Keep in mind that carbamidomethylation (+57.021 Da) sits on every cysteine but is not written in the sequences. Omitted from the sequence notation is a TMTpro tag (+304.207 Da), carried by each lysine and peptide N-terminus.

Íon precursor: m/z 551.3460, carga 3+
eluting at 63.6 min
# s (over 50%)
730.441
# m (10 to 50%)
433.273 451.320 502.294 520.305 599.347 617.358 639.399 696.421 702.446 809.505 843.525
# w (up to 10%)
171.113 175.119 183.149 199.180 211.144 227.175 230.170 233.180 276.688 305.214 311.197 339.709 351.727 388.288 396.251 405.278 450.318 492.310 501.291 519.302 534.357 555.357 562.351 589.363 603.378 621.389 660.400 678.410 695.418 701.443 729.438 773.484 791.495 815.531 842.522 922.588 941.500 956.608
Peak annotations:
  171.113 internal-IG
  183.149 internal-PL-CO
  199.180 internal-LL-CO
  211.144 internal-PL
  227.175 internal-LL
  276.688 y2^2
  305.214 tag ion
  311.197 y3-H2O^2
  339.709 y4-H2O^2
  396.251 y5-H2O^2
  405.278 a1
  433.273 b1
  451.320 y1
  492.310 a2
  502.294 b2-H2O
  520.305 b2
  534.357 y2-H2O
  589.363 a3
  599.347 b3-H2O
  617.358 b3
  621.389 y3-H2O
  639.399 y3
  678.410 y4-H2O
  696.421 y4
  702.446 a4
  730.441 b4
  791.495 y5-H2O
  809.505 y5
  815.531 a5
  843.525 b5
  922.588 y6
  956.608 b6
Top candidate: QSPLLIGSTK, probability 99%
Mods: only the fixed ones; Formula: C62[13C]14H132N14[15N]4O21; Monoisotopic mass: 1651.0166 Da; Mass error: -0.2 ppm; Share of listed intensity explained: 90%; Backbone bonds with an ion: 9 of 9; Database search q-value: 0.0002; Source protein: Fatty acid synthase (Fasn, P12785); Species: Rattus norvegicus; Neutral mass: 1651.016 Da; Order not fixed by the main ion series: none

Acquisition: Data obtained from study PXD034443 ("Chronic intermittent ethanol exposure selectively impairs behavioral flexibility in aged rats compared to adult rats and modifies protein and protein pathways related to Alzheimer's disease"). Species sampled: Rattus norvegicus. Digest: trypsin. Instrument: Q Exactive HF.